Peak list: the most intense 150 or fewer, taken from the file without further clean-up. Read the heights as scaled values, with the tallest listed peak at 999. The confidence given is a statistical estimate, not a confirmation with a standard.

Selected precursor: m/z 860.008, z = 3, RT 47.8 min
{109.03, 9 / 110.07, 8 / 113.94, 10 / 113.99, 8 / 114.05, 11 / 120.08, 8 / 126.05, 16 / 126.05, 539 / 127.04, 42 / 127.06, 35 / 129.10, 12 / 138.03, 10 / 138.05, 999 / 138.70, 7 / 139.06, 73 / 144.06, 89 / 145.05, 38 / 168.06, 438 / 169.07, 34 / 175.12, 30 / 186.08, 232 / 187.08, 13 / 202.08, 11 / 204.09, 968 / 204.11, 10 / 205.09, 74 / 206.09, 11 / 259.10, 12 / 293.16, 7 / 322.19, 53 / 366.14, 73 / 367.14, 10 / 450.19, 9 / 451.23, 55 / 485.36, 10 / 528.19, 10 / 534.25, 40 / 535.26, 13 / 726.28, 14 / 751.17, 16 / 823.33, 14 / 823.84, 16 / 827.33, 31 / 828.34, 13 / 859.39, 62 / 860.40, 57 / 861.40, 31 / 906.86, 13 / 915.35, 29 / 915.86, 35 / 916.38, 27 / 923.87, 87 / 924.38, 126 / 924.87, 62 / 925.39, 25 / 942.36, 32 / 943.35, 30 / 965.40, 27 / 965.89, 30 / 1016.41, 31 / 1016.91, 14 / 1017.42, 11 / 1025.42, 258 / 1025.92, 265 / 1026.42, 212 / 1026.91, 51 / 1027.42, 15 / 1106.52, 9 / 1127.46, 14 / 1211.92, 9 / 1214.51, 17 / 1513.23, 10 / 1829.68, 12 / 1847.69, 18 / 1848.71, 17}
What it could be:
1. SN(+730.26)GTGSESGKDTC(+57.02)DEFR as its M+1 isotope, very likely, 90%
Elemental formula: C99H157N25O53S
Share of listed intensity explained: 72%
Bonds covered: 10 of 16
Protein's organism: Homo sapiens
Order not fixed by the main ion series: S1-N2, T4-E7, G9-K10, C13-D14
Annotated peaks: 138.05 -> oxonium HexNAc fragment, 204.09 -> oxonium HexNAc, 168.06 -> oxonium HexNAc-2H2O, 1025.92 -> Y1^2+i, 1025.42 -> Y1^2, 186.08 -> oxonium HexNAc-H2O, 1026.42 -> Y1^2+2i, 144.06 -> oxonium HexNAc fragment, 923.87 -> Y0^2, 205.09 -> oxonium HexNAc+i, 139.06 -> oxonium HexNAc fragment+i, 366.14 -> oxonium HexHexNAc, 451.23 -> y3, 322.19 -> y2, 169.07 -> oxonium HexNAc-2H2O+i, 942.36 -> y7, 827.33 -> y6, 175.12 -> y1, 943.35 -> y7+i, 1214.51 -> y10, 1127.46 -> y9, 726.28 -> y5, 823.33 -> y15^2, 187.08 -> oxonium HexNAc-H2O+i, 828.34 -> y6+i, 259.10 -> b3, 202.08 -> b2, 528.19 -> oxonium Hex2HexNAc

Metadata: The biological material was derived from Homo sapiens. enzyme=trypsin. Fragment spectra were generated by HCD and measured on Q Exactive.